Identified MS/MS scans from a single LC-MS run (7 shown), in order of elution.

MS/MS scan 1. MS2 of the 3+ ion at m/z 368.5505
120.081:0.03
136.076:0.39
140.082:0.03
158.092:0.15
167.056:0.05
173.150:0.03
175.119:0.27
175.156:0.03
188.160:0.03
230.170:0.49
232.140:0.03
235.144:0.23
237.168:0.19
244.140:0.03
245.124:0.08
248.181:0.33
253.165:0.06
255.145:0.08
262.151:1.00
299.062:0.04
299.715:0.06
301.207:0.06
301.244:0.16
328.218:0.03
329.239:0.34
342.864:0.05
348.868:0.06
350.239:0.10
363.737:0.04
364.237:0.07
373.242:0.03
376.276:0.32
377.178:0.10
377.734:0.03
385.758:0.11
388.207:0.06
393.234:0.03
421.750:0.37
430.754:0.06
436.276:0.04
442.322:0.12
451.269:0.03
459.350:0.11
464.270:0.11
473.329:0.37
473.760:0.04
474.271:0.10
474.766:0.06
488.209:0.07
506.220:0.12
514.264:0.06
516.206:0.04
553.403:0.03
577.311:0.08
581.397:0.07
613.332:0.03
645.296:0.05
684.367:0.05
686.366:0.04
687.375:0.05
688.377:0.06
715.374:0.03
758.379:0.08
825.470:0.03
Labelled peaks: 175.119 [y1], 262.151 [y2], 377.178 [y3], 506.220 [y4], 388.207 [y6^2+], 329.239 [b1], 442.322 [b2], 299.715 [b3^2+], 364.237 [b4^2+], 421.750 [b5^2+], 158.092 [y1-17], 244.140 [y2-18], 245.124 [y2-17], 488.209 [y4-18], 645.296 [y5-17], 758.379 [y6-17], 581.397 [b3-17], 825.470 [b5-17], 301.244 [a1], 514.264 [int. LRED], 230.170 [whole tag]
Suggested sequence: [+229.1629]-VLREDSR
Match confidence: 99%
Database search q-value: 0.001; Measured neutral mass: 1102.630 Da; Order not shown by the fragments: none

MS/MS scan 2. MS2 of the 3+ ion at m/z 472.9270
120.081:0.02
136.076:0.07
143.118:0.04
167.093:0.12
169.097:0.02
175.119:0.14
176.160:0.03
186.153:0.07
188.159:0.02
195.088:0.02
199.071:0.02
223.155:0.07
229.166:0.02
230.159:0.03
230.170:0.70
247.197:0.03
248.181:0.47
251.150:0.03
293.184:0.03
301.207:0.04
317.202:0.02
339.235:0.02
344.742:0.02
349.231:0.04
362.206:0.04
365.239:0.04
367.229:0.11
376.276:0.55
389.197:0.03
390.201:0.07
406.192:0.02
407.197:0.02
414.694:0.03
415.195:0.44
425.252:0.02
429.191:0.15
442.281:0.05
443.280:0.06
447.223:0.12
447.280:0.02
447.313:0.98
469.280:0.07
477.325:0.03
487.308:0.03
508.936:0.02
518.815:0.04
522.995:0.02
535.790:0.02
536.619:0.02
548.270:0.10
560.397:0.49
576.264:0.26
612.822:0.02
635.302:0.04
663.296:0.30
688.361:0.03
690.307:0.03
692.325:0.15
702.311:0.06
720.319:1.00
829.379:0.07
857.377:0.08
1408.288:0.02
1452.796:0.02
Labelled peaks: 376.276 [y1], 447.313 [y2], 560.397 [y3], 349.231 [y4^2+], 390.201 [b1], 447.223 [b2], 576.264 [b3], 663.296 [b4], 720.319 [b5], 857.377 [b6], 429.191 [b6^2+], 702.311 [b5-18], 362.206 [a1], 548.270 [a3], 635.302 [a4], 692.325 [a5], 829.379 [a6], 167.093 [int. GH-28], 195.088 [int. GH], 223.155 [int. HL-28], 251.150 [int. HL], 230.170 [whole tag]
Suggested sequence: [+229.1629]-C[+57.0215]GESGHLAK[+229.1629]
Match confidence: 99%
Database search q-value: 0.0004; Source protein: CCHC-type zinc finger nucleic acid binding protein (CNBP, P62633); Measured neutral mass: 1415.759 Da; Order not shown by the fragments: none

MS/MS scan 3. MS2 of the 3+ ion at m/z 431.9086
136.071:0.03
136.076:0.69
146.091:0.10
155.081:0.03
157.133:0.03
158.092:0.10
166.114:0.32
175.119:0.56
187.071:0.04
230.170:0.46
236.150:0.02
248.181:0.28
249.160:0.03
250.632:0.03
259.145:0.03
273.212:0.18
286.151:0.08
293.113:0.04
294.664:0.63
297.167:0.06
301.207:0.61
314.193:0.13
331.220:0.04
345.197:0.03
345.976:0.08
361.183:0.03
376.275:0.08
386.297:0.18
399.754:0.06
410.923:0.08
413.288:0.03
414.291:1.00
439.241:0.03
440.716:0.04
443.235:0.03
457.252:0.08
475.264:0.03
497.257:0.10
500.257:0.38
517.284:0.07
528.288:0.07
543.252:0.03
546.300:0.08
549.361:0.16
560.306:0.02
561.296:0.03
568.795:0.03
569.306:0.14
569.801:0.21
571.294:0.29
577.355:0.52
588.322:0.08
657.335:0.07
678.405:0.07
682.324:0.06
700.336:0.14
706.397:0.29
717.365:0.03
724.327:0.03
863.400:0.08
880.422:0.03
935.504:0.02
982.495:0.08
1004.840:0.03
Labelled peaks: 175.119 [y1], 331.220 [y2], 166.114 [y2^2+], 517.284 [y4], 259.145 [y4^2+], 588.322 [y5], 294.664 [y5^2+], 717.365 [y6], 880.422 [y7], 440.716 [y7^2+], 497.257 [y8^2+], 301.207 [b1], 414.291 [b2], 577.355 [b3], 706.397 [b4], 560.306 [b8^2+], 158.092 [y1-17], 314.193 [y2-17], 443.235 [y3-17], 500.257 [y4-17], 250.632 [y4-17^2+], 571.294 [y5-17], 286.151 [y5-17^2+], 700.336 [y6-17], 863.400 [y7-17], 273.212 [a1], 386.297 [a2], 549.361 [a3], 678.405 [a4], 187.071 [int. GE], 293.113 [int. YE], 136.076 [Y immonium], 230.170 [whole tag]
Suggested sequence: [+229.1629]-ALYEAGERR
Match confidence: 99%
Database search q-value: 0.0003; Source protein: Annexin A1 (ANXA1, P04083); Measured neutral mass: 1292.704 Da; Order not shown by the fragments: G6-E7

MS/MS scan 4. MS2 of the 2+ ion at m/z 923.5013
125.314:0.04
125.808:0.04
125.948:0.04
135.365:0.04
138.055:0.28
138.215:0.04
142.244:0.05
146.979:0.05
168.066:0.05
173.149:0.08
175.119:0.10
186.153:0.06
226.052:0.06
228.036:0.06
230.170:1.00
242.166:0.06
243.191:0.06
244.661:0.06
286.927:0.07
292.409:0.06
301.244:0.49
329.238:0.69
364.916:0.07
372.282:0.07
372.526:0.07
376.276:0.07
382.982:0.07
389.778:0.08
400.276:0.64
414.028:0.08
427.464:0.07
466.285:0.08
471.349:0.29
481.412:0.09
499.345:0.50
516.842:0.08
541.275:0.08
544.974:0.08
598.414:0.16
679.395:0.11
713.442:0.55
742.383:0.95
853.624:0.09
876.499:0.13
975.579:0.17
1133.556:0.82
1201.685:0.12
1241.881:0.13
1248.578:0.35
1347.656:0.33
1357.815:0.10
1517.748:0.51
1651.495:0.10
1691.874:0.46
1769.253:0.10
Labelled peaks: 175.119 [y1], 742.383 [y7], 1133.556 [y10], 1248.578 [y11], 1347.656 [y12], 1517.748 [y14], 329.238 [b1], 400.276 [b2], 499.345 [b3], 598.414 [b4], 713.442 [b5], 876.499 [b6], 975.579 [b7], 1201.685 [b9], 541.275 [y5-17], 301.244 [a1], 372.282 [a2], 471.349 [a3], 230.170 [whole tag]
Suggested sequence: [+229.1629]-VAVVDYVEPSPQGTR
Match confidence: 99%
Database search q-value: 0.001; Source protein: Thioredoxin reductase 2, mitochondrial (TXNRD2, Q9NNW7); Measured neutral mass: 1844.988 Da; Order not shown by the fragments: S10-T14

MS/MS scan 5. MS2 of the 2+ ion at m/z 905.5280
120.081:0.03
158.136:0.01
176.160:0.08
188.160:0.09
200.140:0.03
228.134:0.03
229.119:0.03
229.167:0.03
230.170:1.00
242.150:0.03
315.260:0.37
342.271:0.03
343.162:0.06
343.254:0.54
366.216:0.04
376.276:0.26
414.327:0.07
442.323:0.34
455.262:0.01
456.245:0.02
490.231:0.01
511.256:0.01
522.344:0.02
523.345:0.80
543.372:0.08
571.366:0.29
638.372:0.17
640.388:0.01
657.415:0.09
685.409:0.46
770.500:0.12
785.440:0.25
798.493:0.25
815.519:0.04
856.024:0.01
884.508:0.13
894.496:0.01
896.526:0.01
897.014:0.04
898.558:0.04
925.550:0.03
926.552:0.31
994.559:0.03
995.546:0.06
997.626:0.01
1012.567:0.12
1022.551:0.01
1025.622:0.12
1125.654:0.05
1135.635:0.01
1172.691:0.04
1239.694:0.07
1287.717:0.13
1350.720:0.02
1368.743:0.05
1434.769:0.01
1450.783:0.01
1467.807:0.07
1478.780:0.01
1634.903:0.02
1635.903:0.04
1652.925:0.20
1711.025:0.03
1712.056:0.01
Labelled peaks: 376.276 [y1], 523.345 [y2], 638.372 [y3], 785.440 [y4], 884.508 [y5], 1012.567 [y6], 1125.654 [y7], 1239.694 [y8], 1368.743 [y9], 1467.807 [y10], 343.254 [b1], 442.323 [b2], 571.366 [b3], 685.409 [b4], 798.493 [b5], 926.552 [b6], 1025.622 [b7], 1172.691 [b8], 1287.717 [b9], 994.559 [y6-18], 995.546 [y6-17], 1350.720 [y9-18], 1450.783 [y10-17], 315.260 [a1], 414.327 [a2], 543.372 [a3], 657.415 [a4], 770.500 [a5], 898.558 [a6], 997.626 [a7], 896.526 [precursor-18^2+], 897.014 [precursor-17^2+], 200.140 [int. NI-28], 228.134 [int. NI], 229.119 [int. VE], 242.150 [int. IQ], 343.162 [int. VEN], 455.262 [int. NIQV], 456.245 [int. VENI], 490.231 [int. QVFD], 120.081 [F immonium], 230.170 [whole tag]
Suggested sequence: [+229.1629]-IVENIQVFDFK[+229.1629]
Match confidence: 99%
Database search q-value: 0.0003; Measured neutral mass: 1809.041 Da; Order not shown by the fragments: none

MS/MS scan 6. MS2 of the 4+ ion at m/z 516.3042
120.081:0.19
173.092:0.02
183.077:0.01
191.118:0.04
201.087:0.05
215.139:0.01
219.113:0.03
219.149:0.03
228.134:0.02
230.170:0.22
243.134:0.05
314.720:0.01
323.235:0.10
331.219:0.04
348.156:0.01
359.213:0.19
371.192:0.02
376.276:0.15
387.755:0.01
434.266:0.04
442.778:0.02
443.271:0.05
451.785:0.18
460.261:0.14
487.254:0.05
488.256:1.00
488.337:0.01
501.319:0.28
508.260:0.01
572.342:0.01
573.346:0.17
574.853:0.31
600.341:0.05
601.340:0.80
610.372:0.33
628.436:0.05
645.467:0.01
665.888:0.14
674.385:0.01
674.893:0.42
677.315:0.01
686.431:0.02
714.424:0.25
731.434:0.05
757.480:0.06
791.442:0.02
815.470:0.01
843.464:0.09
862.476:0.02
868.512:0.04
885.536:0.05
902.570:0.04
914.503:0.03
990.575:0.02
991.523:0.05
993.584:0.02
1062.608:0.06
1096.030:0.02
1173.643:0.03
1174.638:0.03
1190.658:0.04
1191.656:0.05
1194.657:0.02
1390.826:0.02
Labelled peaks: 376.276 [y1], 645.467 [y3], 323.235 [y3^2+], 387.755 [y4^2+], 902.570 [y5], 451.785 [y5^2+], 501.319 [y6^2+], 574.853 [y7^2+], 610.372 [y8^2+], 674.893 [y9^2+], 731.434 [y10^2+], 359.213 [b1], 488.256 [b2], 601.340 [b3], 714.424 [b4], 843.464 [b5], 914.503 [b6], 628.436 [y3-17], 314.720 [y3-17^2+], 757.480 [y4-17], 885.536 [y5-17], 442.778 [y5-18^2+], 443.271 [y5-17^2+], 665.888 [y9-18^2+], 331.219 [a1], 460.261 [a2], 573.346 [a3], 686.431 [a4], 815.470 [a5], 173.092 [int. EA-28], 183.077 [int. EA-18], 191.118 [int. AF-28], 201.087 [int. EA], 215.139 [int. EI-28], 219.113 [int. AF], 228.134 [int. VQ], 243.134 [int. EI], 348.156 [int. EAF], 371.192 [int. QEL], 120.081 [F immonium], 230.170 [whole tag]
Suggested sequence: [+229.1629]-EEIIEAFVQELRK[+229.1629]
Match confidence: 99%
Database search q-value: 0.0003; Source protein: Vasodilator-stimulated phosphoprotein (VASP, P50552); Measured neutral mass: 2061.188 Da; Order not shown by the fragments: L11-R12

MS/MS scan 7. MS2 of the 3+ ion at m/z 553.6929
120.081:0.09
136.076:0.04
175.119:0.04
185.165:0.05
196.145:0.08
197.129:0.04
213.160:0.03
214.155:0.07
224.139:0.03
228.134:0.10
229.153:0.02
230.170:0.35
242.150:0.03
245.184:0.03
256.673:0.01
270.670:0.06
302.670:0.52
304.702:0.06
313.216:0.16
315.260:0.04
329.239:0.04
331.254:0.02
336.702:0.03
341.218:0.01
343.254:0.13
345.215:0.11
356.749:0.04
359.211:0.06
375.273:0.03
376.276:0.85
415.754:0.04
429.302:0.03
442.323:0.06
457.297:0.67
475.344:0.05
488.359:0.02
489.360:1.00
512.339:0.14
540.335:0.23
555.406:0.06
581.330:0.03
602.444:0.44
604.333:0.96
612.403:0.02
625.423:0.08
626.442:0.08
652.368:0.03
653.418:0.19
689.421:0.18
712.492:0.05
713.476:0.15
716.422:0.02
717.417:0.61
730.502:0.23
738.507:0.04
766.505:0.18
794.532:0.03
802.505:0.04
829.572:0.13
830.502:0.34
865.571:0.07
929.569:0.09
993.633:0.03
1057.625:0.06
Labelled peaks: 376.276 [y1], 489.360 [y2], 245.184 [y2^2+], 602.444 [y3], 730.502 [y4], 829.572 [y5], 343.254 [b1], 457.297 [b2], 604.333 [b3], 717.417 [b4], 830.502 [b5], 929.569 [b6], 1057.625 [b7], 712.492 [y4-18], 713.476 [y4-17], 540.335 [b3-64], 653.418 [b4-64], 766.505 [b5-64], 865.571 [b6-64], 993.633 [b7-64], 315.260 [a1], 429.302 [a2], 689.421 [a4], 802.505 [a5], 185.165 [int. LV-28], 213.160 [int. LV], 214.155 [int. QI-28], 228.134 [int. VQ], 242.150 [int. QI], 341.218 [int. LVQ], 230.170 [whole tag]
Suggested sequence: [+229.1629]-LNM[+15.9949]ILVQILK[+229.1629]
Match confidence: 99%
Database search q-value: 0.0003; Source protein: Exportin-1 (XPO1, O14980); Measured neutral mass: 1658.057 Da; Order not shown by the fragments: none

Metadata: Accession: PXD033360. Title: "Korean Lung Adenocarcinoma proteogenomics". Sample species: Homo sapiens. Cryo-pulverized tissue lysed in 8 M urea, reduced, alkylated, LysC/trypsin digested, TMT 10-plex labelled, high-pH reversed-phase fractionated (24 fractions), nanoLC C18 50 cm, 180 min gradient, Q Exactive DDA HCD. Sample conditions: material: lung tissue; clinical group: never-smoker lung adenocarcinoma without EGFR or ALK alteration; extract: tryptic peptides, high-pH reversed-phase fraction, global proteome; fraction: 11. Protein digestion was performed with trypsin. MS/MS on Q Exactive, fragmentation by HCD.